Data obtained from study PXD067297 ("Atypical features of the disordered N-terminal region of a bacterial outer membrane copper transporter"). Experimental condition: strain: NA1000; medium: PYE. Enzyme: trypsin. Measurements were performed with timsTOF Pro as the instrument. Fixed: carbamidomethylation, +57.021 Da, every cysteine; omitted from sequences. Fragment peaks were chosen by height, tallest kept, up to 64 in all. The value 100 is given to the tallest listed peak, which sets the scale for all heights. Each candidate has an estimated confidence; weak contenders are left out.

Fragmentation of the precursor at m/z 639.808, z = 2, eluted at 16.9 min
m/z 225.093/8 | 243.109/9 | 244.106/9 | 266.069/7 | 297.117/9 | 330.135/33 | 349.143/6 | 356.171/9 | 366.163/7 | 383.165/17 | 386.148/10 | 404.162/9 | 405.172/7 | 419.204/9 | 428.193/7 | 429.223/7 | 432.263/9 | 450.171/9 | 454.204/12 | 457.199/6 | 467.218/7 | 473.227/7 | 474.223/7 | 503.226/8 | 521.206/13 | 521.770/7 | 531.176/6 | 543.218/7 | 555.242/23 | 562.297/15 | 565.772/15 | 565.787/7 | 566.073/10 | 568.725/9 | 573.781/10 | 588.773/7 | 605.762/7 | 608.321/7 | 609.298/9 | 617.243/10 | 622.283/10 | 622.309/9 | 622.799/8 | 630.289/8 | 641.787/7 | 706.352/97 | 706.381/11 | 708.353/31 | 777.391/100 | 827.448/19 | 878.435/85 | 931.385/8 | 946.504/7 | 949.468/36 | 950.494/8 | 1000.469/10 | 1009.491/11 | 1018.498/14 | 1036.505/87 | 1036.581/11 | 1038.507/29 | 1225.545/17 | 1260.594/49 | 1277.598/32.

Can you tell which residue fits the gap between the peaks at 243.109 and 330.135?
They sit 87.026 apart, and that matches serine (S) (residue mass 87.032).

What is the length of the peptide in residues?
A total of 13 residues.

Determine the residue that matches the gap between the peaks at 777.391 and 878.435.
The two peaks differ by 101.044; this matches threonine (T), residue mass 101.048.

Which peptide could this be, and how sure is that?
NQSATAGSMNAVK
P(correct): 0.99
Not ruled out: none

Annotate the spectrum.
| m/z | ion |
|---|---|
| 562.297 | y5 |
| 706.352 | y7 |
| 777.391 | y8 |
| 878.435 | y9 |
| 949.468 | y10 |
| 1036.505 | y11 |
| 243.109 | b2 |
| 330.135 | b3 |
| 630.289 | b7 |
| 1018.498 | y11-18 |
| 573.781 | y12-18^2 |
| 383.165 | b4-18 |
| 555.242 | b6-18 |

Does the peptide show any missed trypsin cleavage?
It has none.

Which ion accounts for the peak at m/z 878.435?
The ion y9 gives the peak at m/z 878.435; it corresponds to the last 9 residues (TAGSMNAVK), charge 1+.